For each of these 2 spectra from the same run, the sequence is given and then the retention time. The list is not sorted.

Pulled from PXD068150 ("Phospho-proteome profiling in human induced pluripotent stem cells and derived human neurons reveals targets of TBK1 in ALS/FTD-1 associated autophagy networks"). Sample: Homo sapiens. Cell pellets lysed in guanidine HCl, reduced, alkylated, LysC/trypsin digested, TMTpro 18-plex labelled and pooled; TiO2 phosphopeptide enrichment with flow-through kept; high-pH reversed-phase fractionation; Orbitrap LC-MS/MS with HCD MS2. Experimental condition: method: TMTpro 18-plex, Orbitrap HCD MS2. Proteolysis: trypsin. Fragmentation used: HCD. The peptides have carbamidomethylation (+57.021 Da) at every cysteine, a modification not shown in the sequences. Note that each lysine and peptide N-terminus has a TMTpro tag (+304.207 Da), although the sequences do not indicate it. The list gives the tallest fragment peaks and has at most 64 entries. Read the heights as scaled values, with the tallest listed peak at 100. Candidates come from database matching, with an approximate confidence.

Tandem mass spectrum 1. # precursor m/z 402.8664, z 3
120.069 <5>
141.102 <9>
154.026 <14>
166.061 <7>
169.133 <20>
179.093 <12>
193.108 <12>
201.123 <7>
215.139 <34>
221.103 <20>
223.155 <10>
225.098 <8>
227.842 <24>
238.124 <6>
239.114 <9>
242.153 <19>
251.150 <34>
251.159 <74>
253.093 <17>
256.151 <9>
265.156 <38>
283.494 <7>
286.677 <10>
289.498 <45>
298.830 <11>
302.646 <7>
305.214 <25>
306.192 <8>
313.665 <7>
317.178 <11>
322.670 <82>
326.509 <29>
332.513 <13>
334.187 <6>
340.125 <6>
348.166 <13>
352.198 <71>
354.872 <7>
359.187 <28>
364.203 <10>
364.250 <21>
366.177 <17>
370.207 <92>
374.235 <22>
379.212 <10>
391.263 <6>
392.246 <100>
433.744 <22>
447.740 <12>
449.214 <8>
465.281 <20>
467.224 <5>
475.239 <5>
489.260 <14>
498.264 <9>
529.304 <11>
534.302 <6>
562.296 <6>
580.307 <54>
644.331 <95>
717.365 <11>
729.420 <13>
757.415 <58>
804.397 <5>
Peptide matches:
1) SHDLHT(+79.97)L | very strong, 99%
Matched peaks:
392.246 b1
644.331 b3
370.207 p-H3PO4^3+
322.670 b3^2+
352.198 y3-H3PO4
757.415 b4
580.307 y5-H3PO4
265.156 b2^2+
215.139 y2-H3PO4
251.150 int(LH)
359.187 y6-H3PO4^2+
305.214 tag ion
364.250 a1
465.281 y4-H3PO4
253.093 int(HD)
366.177 int(HDL)
489.260 b6-H3PO4^2+
729.420 a4
447.740 b5^2+
717.365 y6-H3PO4
529.304 b2
223.155 int(LH-CO)
379.212 b4^2+
256.151 b2-H2O^2+
225.098 int(HD-CO)
313.665 b3-H2O^2+
RT: 95.3 min

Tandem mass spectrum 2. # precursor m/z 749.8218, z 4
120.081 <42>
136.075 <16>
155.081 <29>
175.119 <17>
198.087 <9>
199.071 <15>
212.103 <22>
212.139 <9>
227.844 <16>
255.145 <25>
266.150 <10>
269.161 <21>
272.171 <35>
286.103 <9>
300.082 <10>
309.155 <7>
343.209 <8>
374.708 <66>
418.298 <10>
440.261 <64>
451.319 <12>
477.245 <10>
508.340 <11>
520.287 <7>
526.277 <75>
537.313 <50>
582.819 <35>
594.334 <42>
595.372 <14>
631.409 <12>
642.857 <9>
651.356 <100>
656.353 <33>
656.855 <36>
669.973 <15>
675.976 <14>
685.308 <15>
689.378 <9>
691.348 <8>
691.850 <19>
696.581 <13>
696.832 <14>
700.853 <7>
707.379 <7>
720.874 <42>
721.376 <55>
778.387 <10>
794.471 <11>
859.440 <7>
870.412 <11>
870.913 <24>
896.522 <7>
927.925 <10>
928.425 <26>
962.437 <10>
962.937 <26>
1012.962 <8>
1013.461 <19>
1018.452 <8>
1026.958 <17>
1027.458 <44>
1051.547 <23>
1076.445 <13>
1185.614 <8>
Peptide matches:
1) QRPSYDIFEDS(+79.97)DDS(+79.97)EPGGPPAPR | very strong, 99%
Matched peaks:
651.356 y7
526.277 b6^2+
374.708 y8^2+
440.261 y4
721.376 b9^2+ iso1
537.313 y5
720.874 b9^2+
594.334 y6
120.081 imm. F
656.855 b8^2+ iso1
272.171 y2
582.819 b7^2+
656.353 b8^2+
155.081 int(PG)
255.145 y2-NH3
1051.547 b6
212.103 int(PGG)
269.161 y5^2+
175.119 y1
136.075 imm. Y
870.412 b12-H3PO4^2+
266.150 int(PPA)
477.245 int(PGGPPA)
778.387 b10^2+
927.925 b13-H3PO4^2+
343.209 y3
859.440 y9-H2O
309.155 int(PGGP)
520.287 y5-NH3
RT: 170.9 min